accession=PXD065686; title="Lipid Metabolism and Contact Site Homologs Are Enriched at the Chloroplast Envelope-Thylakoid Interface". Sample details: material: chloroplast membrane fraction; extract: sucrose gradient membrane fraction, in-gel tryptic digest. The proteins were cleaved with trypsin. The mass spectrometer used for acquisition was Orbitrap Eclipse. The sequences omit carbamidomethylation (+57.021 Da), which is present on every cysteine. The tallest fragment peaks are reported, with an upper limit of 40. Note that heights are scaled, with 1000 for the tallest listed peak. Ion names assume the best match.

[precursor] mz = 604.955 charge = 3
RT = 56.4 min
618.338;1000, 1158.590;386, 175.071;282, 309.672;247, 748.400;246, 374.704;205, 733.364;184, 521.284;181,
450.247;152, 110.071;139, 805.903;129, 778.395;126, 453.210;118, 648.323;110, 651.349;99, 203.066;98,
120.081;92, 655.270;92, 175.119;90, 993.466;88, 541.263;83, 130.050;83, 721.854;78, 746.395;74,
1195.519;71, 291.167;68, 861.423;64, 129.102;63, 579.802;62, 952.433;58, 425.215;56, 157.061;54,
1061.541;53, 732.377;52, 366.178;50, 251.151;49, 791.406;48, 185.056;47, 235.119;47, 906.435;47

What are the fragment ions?
175.119 [y1 +R]; 450.247 [y3 +FQ]; 521.284 [y4 +A]; 618.338 [y5 +P]; 309.672 [y5(2+)]; 733.364 [y6 +D]; 861.423 [y7 +Q]; 1061.541 [y9 +SL]; 1158.590 [y10 +P]; 579.802 [y10(2+)]; 805.903 [y14(2+)]; 203.066 [b2 +DS]; 655.270 [b6]; 952.433 [b9 +PSL]; 1195.519 [b11 +QD]; 185.056 [b2-H2O]; 175.071 [a2]; 235.119 [internal HP]; 251.151 [internal IH]; 366.178 [internal DIH]; 453.210 [internal SDIH]; 541.263 [internal PSLQD]; 110.071 [imm(H)]; 120.081 [imm(F)]

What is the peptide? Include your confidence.
DSSDIHPSLQDPAFQR
Certainty: high

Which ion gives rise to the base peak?
The ion at m/z 618.338 is y5, corresponding to the last 5 residues (PAFQR), charge 1+.